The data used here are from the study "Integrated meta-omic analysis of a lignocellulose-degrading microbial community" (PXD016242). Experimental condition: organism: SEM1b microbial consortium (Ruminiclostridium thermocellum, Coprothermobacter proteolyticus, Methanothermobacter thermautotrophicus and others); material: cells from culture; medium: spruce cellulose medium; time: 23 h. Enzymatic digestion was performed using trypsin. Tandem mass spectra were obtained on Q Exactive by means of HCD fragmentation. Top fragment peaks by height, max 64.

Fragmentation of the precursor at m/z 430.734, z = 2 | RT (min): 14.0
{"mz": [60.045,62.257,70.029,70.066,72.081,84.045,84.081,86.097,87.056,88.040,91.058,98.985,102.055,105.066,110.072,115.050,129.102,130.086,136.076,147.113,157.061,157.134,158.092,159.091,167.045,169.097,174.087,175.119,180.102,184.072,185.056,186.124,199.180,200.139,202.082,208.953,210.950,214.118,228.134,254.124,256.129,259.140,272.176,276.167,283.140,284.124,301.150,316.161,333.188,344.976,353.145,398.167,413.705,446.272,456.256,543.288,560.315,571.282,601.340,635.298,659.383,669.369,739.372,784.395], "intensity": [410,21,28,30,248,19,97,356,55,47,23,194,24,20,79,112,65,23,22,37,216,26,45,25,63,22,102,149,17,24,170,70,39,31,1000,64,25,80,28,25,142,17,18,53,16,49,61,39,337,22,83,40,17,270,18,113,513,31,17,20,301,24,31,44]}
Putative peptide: SNVNLGTR
Confidence in the match: 99%
Mods: none | Theoretical neutral mass: 859.4512 Da | Share of listed intensity explained: 71% | Bonds covered: 6 of 7 | Taxon: Acetivibrio thermocellus | Precursor neutral mass: 859.453 Da | Stretches of unproven order: S1-N2
Fragment assignments: 175.119 y1+ +R | 276.167 y2+ +T | 333.188 y3+ +G | 446.272 y4+ +L | 560.315 y5+ +N | 659.383 y6+ +V | 202.082 b2+ +SN | 301.150 b3+ +V | 158.092 y1-NH3+ | 259.140 y2-NH3+ | 316.161 y3-NH3+ | 543.288 y5-NH3+ | 184.072 b2-H2O+ | 185.056 b2-NH3+ | 283.140 b3-H2O+ | 284.124 b3-NH3+ | 398.167 b4-NH3+ | 60.045 a1+ | 174.087 a2+ | 186.124 internal NV-CO | 200.139 internal NL-CO | 214.118 internal NV | 228.134 internal NL | 72.081 immonium V | 86.097 immonium L/I | 87.056 immonium N